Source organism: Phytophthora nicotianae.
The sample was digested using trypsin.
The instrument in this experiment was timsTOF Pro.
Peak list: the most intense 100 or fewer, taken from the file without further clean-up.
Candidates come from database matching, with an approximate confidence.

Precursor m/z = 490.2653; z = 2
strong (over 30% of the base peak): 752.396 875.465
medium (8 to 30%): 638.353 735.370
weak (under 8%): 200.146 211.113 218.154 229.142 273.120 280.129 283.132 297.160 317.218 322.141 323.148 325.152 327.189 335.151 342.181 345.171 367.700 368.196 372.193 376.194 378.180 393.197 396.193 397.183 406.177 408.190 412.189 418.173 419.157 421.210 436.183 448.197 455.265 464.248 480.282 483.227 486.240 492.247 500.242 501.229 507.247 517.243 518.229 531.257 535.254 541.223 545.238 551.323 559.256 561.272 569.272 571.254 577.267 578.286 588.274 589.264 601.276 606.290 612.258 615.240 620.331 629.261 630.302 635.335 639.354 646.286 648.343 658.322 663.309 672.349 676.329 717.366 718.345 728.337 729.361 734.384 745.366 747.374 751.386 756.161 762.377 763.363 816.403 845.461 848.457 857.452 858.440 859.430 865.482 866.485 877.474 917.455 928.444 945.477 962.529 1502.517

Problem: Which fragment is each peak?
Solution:
y2 218.154
int NSA 273.120
y3 317.218
int SAY 322.141
b3-NH3 325.152
b3 342.181
y7-H2O++ 367.700
b4-NH3 412.189
int SAYV 421.210
int NSAY 436.183
y4 480.282
b5-NH3 483.227
b5 500.242
y5 551.323
y6-H2O 620.331
y6 638.353
y6 13C 639.354
b6-NH3 646.286
b6 663.309
y7-H2O 734.384
y7-NH3 735.370
b7-NH3 745.366
y7 752.396
b7 762.377
b8-NH3 816.403
y8-NH3 848.457
y8 865.482
y8 13C 866.485

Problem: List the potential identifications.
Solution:
* NINSAYVAK [0.99]